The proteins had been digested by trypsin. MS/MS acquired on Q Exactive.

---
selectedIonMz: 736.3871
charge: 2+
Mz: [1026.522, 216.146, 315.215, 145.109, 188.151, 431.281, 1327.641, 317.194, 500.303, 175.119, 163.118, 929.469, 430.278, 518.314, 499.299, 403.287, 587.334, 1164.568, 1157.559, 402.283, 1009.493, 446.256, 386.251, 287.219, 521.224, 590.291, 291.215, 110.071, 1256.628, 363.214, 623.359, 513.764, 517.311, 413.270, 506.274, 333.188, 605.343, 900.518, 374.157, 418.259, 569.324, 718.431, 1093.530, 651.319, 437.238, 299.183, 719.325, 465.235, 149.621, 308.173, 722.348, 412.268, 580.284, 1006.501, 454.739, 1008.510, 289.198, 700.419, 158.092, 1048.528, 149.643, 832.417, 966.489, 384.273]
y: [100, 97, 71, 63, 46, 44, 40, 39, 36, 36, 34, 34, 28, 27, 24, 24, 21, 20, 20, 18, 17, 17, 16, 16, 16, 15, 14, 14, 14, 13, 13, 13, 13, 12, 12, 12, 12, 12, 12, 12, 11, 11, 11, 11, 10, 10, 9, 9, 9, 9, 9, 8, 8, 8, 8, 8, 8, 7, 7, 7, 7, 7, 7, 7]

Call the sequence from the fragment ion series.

The precursor has m/z 736.3871 and charge 2+, which gives a neutral mass of 1470.760 Da.

y ladder, starting at 19.018 for water plus a proton, read from the C-terminus:
y1 175.119: +156.101 = R
y3 333.188: +158.069 = perhaps A + S, or G + T (order unknown)
y5 590.291: +257.103 = perhaps A + W, or C(+57.02) + P, or E + Q (order unknown)
y6 719.325: +129.034 = E
y7 832.417: +113.092 = L/I
y8 929.469: +97.052 = P
y9 1026.522: +97.053 = P
y10 1157.559: +131.037 = M
y11 1256.628: +99.069 = V
From the final y ion to the whole peptide (MH+): 215.14 = A with the terminal +144.10

b ladder (N-terminus first), start = proton (1.007):
b1 216.146: +215.139 = A with the terminal +144.10
b2 315.215: +99.069 = V
b3 446.256: +131.041 = M

Putting the steps together: [iTRAQ4plex]-AVMPPLE<257.103><158.069>R. This is not a full sequence. L stands for leucine or isoleucine, which have the same mass.

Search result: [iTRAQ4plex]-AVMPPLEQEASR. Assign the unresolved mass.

- QE: calculated 257.101, observed 257.103
- AS: calculated 158.069, observed 158.069
The whole peptide comes to 1470.762 Da, against 1470.760 measured.

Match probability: 99%
Matched peaks: 145.109 is whole tag | 158.092 is y(1)-NH3 | 175.119 is y(1) | 188.151 is a(1) | 216.146 is b(1) | 287.219 is a(2) | 315.215 is b(2) | 333.188 is y(3) | 418.259 is a(3) | 437.238 is int PPLE | 446.256 is b(3) | 465.235 is y(8)(2+) | 513.764 is y(9)(2+) | 590.291 is y(5) | 719.325 is y(6) | 832.417 is y(7) | 929.469 is y(8) | 1008.510 is y(9)-H2O | 1009.493 is y(9)-NH3 | 1026.522 is y(9) | 1157.559 is y(10) | 1256.628 is y(11)